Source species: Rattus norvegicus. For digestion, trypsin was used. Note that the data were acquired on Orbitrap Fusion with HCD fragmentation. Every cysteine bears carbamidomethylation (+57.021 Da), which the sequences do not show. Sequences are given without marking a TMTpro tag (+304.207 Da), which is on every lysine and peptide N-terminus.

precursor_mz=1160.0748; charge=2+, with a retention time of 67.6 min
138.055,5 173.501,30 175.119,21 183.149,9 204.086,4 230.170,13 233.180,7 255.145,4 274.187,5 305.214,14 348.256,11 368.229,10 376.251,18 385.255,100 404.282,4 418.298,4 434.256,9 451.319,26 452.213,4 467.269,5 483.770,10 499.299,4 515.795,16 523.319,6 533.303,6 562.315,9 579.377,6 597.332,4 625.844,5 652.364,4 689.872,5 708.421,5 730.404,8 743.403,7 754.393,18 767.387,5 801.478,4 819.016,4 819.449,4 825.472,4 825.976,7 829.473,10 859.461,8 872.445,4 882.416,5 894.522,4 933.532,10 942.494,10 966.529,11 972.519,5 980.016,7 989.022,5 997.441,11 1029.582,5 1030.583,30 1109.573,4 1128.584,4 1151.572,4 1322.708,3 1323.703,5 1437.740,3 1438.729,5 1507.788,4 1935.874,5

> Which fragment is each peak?
y3 (385.255), y1 (175.119), b1 (376.251), intact tag (305.214), b6 (997.441), a1 (348.256), y3-17 (368.229), y7 (743.403), b2 (523.319), b4 (767.387), b5 (882.416), y12 iso1 (1323.703), y8 (872.445), b3 (652.364), y12 (1322.708), y13 (1437.740)

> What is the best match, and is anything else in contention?
AFEDDDITHVEGSVDPIR - confident

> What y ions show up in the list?
y1, y3, y7, y8, y12 and y13.

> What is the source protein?
Obg-like ATPase 1 (Ola1, A0JPJ7), residues 126 to 143.

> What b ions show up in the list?
b1, b2, b3, b4, b5 and b6.

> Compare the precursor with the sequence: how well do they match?
Against the calculated m/z of 1160.0748, the error is 0.0 ppm.